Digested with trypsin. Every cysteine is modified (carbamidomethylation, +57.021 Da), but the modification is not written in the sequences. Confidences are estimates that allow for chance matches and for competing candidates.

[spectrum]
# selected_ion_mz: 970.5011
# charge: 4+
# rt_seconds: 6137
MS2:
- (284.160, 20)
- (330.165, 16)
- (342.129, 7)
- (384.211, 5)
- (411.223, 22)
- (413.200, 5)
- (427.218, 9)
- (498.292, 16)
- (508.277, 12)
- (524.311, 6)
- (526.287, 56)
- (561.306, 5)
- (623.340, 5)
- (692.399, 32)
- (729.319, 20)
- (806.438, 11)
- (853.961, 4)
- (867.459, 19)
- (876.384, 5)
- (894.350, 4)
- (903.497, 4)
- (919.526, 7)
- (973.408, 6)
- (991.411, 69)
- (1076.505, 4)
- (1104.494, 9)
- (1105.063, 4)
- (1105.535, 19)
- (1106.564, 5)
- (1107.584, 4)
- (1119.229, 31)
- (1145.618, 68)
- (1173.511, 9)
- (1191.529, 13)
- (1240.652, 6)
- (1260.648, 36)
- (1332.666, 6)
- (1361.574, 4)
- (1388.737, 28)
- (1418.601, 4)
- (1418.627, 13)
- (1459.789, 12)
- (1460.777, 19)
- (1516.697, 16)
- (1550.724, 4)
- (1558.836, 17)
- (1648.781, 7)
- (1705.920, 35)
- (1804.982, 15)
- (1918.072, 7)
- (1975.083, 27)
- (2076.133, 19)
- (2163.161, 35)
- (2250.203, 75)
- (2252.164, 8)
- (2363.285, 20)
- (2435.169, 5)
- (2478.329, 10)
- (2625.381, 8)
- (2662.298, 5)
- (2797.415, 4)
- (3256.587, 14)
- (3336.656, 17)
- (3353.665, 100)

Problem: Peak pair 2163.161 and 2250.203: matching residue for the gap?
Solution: It works out to 87.042, which fits serine (S) (residue mass 87.032).

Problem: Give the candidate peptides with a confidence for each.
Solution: LESPVPPFGGTGDFDISSTGLVFVAKDPELNPAIYTK (prob. 99%)

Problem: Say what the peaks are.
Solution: int. SPV at 284.160, b3 at 330.165, int. DPE at 342.129, y3 at 411.223, int. ESPV at 413.200, b4 at 427.218, a5 at 498.292, b5-18 at 508.277, y4 at 524.311, b5 at 526.287, b6 at 623.340, y6 at 692.399, y7 at 806.438, b8 at 867.459, y8 at 919.526, y10 at 1145.618, y11 at 1260.648, y12 at 1388.737, y13 at 1459.789, b15 at 1516.697, y14 at 1558.836, y15 at 1705.920, y16 at 1804.982, y17 at 1918.072, y18 at 1975.083, y19 at 2076.133, y20 at 2163.161, y21 at 2250.203, y22 at 2363.285, y23 at 2478.329, y24 at 2625.381, y26 at 2797.415, y32-17 at 3336.656, y32 at 3353.665

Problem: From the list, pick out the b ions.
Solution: b3, b4, b5, b6, b8 and b15.

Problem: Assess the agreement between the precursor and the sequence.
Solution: Referenced to the computed m/z of 970.4989, the error is +2.2 ppm.

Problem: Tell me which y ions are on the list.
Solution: y3, y4, y6, y7, y8, y10, y11, y12, y13, y14, y15, y16, y17, y18, y19, y20, y21, y22, y23, y24, y26 and y32.